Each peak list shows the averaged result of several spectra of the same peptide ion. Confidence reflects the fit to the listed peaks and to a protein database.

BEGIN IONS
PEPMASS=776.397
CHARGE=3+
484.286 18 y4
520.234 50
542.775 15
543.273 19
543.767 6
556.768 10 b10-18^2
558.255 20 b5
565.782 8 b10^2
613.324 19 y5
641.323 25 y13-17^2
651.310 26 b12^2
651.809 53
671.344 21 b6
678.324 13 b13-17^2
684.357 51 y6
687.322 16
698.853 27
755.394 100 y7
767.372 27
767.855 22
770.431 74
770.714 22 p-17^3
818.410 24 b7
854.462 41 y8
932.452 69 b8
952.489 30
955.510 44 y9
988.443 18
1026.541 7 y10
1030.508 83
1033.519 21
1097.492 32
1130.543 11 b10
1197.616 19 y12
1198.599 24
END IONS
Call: ASYVHLFNPTNGATVAAEVTHK
Estimated confidence: almost certain, 99%
Elemental formula: C104H159N29O32
Monoisotopic mass: 2326.1706 Da

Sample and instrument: The sample derives from Zea mays. Fragmentation method: CID.